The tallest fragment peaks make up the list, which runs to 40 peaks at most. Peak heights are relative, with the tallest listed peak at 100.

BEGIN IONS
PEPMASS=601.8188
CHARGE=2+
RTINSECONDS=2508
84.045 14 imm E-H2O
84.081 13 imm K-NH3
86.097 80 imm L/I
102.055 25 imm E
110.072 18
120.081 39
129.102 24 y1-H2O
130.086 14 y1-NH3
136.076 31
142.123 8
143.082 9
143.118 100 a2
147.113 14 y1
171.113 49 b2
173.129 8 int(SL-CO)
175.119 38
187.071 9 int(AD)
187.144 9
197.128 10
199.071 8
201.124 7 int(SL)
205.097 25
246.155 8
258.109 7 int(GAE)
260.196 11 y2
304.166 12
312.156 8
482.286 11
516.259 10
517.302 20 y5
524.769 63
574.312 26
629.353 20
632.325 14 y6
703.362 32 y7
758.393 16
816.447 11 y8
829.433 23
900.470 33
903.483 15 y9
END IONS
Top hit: GLESLADGAEIK
Confidence: secure, 99%
Chemical formula: C51H87N13O20 | Theoretical neutral mass: 1201.6190 Da | Backbone bonds with an ion: 8 of 11 | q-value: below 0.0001 | Residues whose order the peaks leave open: G1-L2, G8-E10

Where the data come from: organism=Streptomyces peucetius subsp. caesius. The proteins had been digested by trypsin. Mass spectrometer Q Exactive HF, fragmentation HCD.